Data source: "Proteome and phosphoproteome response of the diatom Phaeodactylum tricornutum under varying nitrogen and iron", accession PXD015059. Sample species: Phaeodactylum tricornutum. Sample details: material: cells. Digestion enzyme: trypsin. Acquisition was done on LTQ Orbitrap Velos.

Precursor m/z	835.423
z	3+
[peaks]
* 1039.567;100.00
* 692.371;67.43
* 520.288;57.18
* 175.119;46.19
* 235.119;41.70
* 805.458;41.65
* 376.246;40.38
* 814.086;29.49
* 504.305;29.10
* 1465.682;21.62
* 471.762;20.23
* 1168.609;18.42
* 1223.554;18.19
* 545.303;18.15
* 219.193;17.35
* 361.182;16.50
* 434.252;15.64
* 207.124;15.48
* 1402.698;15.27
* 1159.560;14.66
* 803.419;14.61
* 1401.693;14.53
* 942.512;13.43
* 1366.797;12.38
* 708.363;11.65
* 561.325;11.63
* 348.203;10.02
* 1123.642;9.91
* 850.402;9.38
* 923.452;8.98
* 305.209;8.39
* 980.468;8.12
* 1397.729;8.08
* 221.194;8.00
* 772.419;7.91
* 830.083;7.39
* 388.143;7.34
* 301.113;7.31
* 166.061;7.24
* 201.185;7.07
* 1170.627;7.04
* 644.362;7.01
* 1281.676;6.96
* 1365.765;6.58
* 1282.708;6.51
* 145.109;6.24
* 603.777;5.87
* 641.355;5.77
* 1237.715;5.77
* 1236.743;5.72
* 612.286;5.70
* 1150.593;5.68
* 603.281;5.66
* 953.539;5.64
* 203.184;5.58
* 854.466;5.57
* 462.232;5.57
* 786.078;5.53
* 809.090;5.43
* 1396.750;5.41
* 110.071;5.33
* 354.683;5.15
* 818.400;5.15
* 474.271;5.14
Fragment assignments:
mz,ion
175.12,y1 +R
361.18,y3 +AD
474.27,y4 +I
545.30,y5 +A
692.37,y6 +F
805.46,y7 +I
942.51,y8 +H
471.76,y8++
1039.57,y9 +P
520.29,y9++
1168.61,y10 +E
1281.68,y11 +L
641.36,y11++
376.25,b1 +(itraq8)-A
504.31,b2 +Q
561.33,b3 +G
708.36,b4 +M(ox)
923.45,b6 +QS
980.47,b7 +G
1223.55,b9 +QD
1465.68,b11 +LE
850.40,b13++ +PH
1150.59,y10-H2O
644.36,b4-CH4SO
772.42,b5-CH4SO
818.40,b5-H2O
1159.56,b9-CH4SO
1401.69,b11-CH4SO
814.09,precursor-CH4SO+++
207.12,internal PH-CO
235.12,internal PH
301.11,internal GQD
348.20,internal PHI
388.14,internal SGQD
110.07,imm H
305.21,cleaved tag
1402.70,b11-CH4SO iso1
Best candidate: (itraq8)-AQGM(ox)QSGQDLEPHIFAIADR
Assignment confidence: 99%
Calculated monoisotopic mass: 2503.2432 Da | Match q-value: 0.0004 | Protein match: Myosin D (C6JVY6) | Location: 142-161 | Organism: Phaeodactylum tricornutum | Precursor neutral mass: 2503.247 Da